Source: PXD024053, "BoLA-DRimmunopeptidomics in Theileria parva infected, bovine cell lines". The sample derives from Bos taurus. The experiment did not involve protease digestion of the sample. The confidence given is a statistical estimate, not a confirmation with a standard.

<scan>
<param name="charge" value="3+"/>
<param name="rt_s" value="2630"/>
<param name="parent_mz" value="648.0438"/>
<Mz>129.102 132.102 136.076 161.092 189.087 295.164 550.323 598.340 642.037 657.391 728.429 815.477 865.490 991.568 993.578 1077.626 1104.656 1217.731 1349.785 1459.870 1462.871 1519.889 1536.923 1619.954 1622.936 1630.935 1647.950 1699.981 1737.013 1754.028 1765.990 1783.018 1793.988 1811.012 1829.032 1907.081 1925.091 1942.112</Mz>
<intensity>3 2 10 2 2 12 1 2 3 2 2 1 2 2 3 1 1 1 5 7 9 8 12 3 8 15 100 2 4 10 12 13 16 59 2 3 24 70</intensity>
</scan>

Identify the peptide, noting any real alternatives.
1. STGGKLIAHKKLDIGQYL | 0.99

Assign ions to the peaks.
132.102 → y1
295.164 → y2
1077.626 → y9
1754.028 → y16
189.087 → b2
657.391 → b7
728.429 → b8
865.490 → b9
993.578 → b10
1349.785 → b13
1462.871 → b14
1519.889 → b15
1647.950 → b16
1811.012 → b17
1737.013 → y16-NH3
1104.656 → b11-NH3
1217.731 → b12-NH3
1630.935 → b16-NH3
815.477 → b16-H2O^2
1793.988 → b17-NH3
161.092 → a2
1619.954 → a16
1783.018 → a17
642.037 → precursor-H2O^3
1942.112 → precursor
136.076 → imm. Y